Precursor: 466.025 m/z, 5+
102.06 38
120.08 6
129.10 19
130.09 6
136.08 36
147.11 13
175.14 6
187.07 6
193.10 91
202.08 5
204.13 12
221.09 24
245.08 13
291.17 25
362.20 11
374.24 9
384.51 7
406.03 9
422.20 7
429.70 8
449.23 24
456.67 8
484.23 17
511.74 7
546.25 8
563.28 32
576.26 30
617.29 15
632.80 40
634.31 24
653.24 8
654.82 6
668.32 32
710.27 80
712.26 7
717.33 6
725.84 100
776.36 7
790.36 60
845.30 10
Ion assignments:
- immonium E, 102.06
- y1-H2O, 129.10
- y1-NH3, 130.09
- y1, 147.11
- internal-AD, 187.07
- internal-NS, 202.08
- y2, 204.13
- internal-DE, 245.08
- y3, 291.17
- y4, 362.20
- b9^3, 384.51
- b10^3, 422.20
- y5, 449.23
- b12^3, 484.23
- b8^2, 511.74
- y6-NH3, 546.25
- y6, 563.28
- b9^2, 576.26
- y7-NH3, 617.29
- b10^2, 632.80
- y7, 634.31
- b11^2, 668.32
- b12-NH3^2, 717.33
- b12^2, 725.84
- b13^2, 790.36
Plausible peptides:
- RHAEQERDELADEIANSASGK, secure, 99%
PTMs: none; Calculated monoisotopic mass: 2325.0945 Da; Intensity explained: 64%; Cleavages seen: 13 of 20

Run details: The sample is from Mus musculus. Experimental condition: material: brain lysate; extract: RNA pulldown eluate (biotin elution). Proteins were proteolysed with trypsin. The mass spectrometer used for acquisition was Q Exactive HF.